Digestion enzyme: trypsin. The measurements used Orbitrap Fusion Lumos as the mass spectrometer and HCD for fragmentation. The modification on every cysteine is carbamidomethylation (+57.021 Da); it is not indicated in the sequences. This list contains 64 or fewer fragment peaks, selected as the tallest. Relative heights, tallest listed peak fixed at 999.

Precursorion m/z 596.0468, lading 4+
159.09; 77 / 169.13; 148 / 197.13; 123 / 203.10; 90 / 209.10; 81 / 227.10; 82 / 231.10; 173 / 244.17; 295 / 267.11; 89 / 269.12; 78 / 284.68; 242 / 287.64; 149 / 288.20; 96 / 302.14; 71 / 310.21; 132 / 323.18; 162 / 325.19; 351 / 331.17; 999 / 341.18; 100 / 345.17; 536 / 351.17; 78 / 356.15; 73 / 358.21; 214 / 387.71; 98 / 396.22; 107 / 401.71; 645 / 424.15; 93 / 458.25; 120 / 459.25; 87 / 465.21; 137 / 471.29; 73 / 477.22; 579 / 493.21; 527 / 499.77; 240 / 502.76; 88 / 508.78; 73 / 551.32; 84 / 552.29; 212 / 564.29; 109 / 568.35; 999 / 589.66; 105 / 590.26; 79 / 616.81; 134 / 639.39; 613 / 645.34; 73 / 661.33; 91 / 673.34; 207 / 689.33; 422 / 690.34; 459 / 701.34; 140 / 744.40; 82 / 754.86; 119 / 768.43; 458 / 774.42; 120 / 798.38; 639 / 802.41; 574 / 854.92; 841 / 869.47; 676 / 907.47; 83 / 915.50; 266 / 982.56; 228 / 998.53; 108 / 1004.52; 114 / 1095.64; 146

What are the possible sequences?
1) AHPGNPVISEFEWTTGETPRR 99%

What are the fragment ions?
imm(W)	159.09
b2	209.10
int(PGN)	269.12
b6++	287.64
int(PVI)	310.21
b4-H2O	345.17
y8++	459.25
b5	477.22
y9++	552.29
y10++	616.81
b7	673.34
y11++	690.34
y12++	754.86
y13++	798.38
y14++	854.92

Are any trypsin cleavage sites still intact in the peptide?
Missed after R20; count 1.

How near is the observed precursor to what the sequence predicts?
The calculated m/z comes out at 596.0463, for an error of +0.9 ppm.